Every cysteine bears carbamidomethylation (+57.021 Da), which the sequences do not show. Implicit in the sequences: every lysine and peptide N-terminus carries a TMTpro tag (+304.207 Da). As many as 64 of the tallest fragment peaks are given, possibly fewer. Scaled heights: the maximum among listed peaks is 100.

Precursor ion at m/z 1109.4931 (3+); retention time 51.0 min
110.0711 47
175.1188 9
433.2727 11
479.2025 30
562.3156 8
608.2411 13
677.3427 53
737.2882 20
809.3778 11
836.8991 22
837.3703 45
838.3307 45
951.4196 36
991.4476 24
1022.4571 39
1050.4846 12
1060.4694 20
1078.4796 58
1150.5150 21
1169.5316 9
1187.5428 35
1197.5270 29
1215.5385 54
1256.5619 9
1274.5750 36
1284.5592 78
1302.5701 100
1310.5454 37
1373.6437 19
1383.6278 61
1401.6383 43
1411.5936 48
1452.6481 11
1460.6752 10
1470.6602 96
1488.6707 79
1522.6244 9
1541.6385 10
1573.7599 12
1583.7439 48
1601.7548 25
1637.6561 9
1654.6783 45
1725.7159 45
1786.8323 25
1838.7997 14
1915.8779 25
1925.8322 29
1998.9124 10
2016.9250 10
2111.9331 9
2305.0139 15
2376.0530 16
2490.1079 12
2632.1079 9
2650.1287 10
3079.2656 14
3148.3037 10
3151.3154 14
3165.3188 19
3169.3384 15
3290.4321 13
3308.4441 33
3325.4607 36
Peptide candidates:
1. QEDCPGSHSVSLANETCQALTEEGSCR, probability 99%
PTMs: only the fixed ones; Elemental formula: C125[13C]7H213N39[15N]2O53S3; Theoretical neutral mass: 3325.4570 Da; Error: +0.1 ppm; Intensity explained: 89%; Backbone bonds with an ion: 23 of 26; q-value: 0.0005; Precursor neutral mass: 3325.457 Da
Peak identities: immonium H 110.0711, y1 175.1188, b1 433.2727, y4 479.2025, b2 562.3156, y5 608.2411, b3 677.3427, y6 737.2882, a4 809.3778, b13²⁺ 836.8991, b4 837.3703, y7 838.3307, y8 951.4196, b6 991.4476, y9 1022.4571, a7 1050.4846, b7-H2O 1060.4694, b7 1078.4796, y10 1150.5150, a8 1187.5428, b8-H2O 1197.5270, b8 1215.5385, a9 1274.5750, b9-H2O 1284.5592, b9 1302.5701, y11 1310.5454, a10 1373.6437, b10-H2O 1383.6278, b10 1401.6383, y12 1411.5936, a11 1460.6752, b11-H2O 1470.6602, b11 1488.6707, y13-H2O 1522.6244, a12 1573.7599, b12-H2O 1583.7439, b12 1601.7548, y14-NH3 1637.6561, y14 1654.6783, y15 1725.7159, b14 1786.8323, y16 1838.7997, b15 1915.8779, y17 1925.8322, b16-H2O 1998.9124, b16 2016.9250, y19 2111.9331, b18 2305.0139, b19 2376.0530, y23 2490.1079, y24-H2O 2632.1079, y24 2650.1287

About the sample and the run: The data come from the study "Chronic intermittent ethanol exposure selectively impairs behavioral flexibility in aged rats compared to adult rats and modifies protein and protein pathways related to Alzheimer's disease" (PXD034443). The sample comes from Rattus norvegicus. Sample details: material: hippocampus; time: aged (70 weeks old at start); tmt mix: ethanol gavage and water gavage rats; fraction: 5. The enzyme used for digestion was trypsin. Acquisition instrument: Q Exactive HF.